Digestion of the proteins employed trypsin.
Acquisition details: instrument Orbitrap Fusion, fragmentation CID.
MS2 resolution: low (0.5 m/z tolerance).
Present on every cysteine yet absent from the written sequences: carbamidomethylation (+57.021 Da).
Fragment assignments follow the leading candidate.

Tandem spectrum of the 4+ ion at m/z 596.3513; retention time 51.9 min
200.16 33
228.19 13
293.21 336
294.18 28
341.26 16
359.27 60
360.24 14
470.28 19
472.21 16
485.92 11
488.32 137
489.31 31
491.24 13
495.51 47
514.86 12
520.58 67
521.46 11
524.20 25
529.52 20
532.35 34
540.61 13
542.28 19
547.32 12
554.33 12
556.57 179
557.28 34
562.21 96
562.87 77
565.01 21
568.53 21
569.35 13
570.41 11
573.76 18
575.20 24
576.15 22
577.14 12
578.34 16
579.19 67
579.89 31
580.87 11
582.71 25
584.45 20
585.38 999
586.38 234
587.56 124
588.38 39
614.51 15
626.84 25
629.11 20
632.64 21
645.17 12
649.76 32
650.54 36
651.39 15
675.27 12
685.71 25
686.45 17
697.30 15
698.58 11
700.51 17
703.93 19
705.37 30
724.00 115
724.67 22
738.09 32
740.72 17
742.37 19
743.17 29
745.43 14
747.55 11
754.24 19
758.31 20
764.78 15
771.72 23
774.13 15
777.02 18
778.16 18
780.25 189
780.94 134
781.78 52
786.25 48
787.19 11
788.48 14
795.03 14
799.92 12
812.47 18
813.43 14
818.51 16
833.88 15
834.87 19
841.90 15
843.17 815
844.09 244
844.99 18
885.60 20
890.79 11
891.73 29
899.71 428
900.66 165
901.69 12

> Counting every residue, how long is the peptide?
Residues: 20.

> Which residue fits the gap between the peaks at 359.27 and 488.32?
Gap of 129.05 observed, consistent with residue mass 129.04 for glutamate (E).

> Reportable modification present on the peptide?
No, nothing to report.

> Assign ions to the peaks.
{"y3": 359.27, "y4": 488.32, "y5": 585.38, "y5²⁺": 293.21, "b14²⁺": 843.17, "b14-H2O³⁺": 556.57, "b15²⁺ or y8": 899.71, "y3+i": 360.24, "y4+i": 489.31, "y5+i": 586.38}

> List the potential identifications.
YKDKLVLRPQEISNLPEIAR (0.99)

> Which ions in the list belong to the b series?
b14.

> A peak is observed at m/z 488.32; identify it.
The peak at m/z 488.32 is the ion y4, which here means the last 4 residues (EIAR), charge 1+.